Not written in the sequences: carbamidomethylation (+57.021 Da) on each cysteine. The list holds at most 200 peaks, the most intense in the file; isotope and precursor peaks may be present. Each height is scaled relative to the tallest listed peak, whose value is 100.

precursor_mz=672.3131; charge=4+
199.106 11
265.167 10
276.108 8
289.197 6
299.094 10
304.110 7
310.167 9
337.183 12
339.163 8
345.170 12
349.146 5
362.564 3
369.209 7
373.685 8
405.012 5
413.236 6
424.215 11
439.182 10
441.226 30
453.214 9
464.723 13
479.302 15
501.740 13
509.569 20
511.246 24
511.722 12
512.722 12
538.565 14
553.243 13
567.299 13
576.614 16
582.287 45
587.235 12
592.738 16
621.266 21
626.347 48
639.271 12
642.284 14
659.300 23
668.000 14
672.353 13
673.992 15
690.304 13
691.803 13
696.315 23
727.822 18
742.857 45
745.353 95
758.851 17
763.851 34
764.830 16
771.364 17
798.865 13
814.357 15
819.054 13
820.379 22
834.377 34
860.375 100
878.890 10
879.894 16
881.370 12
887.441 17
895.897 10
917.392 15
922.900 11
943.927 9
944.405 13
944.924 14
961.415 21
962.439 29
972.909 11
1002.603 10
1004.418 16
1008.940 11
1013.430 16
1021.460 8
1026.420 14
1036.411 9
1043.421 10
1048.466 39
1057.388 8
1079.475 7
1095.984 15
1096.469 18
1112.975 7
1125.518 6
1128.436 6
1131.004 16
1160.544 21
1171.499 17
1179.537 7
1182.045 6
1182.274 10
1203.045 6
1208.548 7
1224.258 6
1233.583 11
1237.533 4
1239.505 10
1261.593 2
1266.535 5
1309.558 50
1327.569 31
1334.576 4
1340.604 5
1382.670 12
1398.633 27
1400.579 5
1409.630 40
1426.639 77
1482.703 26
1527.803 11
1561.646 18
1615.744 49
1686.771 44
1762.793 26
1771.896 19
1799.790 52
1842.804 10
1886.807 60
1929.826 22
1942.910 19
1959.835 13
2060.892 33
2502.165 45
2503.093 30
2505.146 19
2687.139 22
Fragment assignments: 199.106 (y3++ +SYK), 511.246 (y4+ +N), 582.287 (y5+ +A), 745.353 (y6+ +Y), 860.375 (y7+ +D), 961.415 (y8+ +T), 1048.466 (y9+ +S), 1799.790 (y16+), 1886.807 (y17+ +S), 943.927 (y17++), 2060.892 (y19+ +SS), 626.347 (b6+), 887.441 (b9+ +SSS), 512.722 (b10++ +D(+21.98)), 1327.569 (b13+ +AMT), 1426.639 (b14+ +V), 944.405 (y8-NH3+), 265.167 (b3-H2O+), 479.302 (b5-H2O+), 1309.558 (b13-H2O+), 1409.630 (b14-NH3+), 962.439 (b19-H2O++), 1079.475 (b21-H2O++), 304.110 (int ESS), 349.146 (int YAN)
Call: GKPTLESSSDAMTVVLSTDYANSYK + a sodium ion in place of a proton (+21.982 Da) (site open)
Certainty: 0.90
Protein match: CUB and zona pellucida-like domain-containing protein 1 (Cuzd1, P70412); Residues: 232-256

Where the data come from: The sample was obtained from Mus musculus. Conditions of this sample: material: sperm from caudal epididymis; time: 8 weeks old; multiplexed genotypes: Tmem232 knockout and wild type. Protease used: trypsin. These spectra were measured on timsTOF Pro. Fragment m/z values are singly charged equivalents where a charge could be assigned, and as recorded otherwise.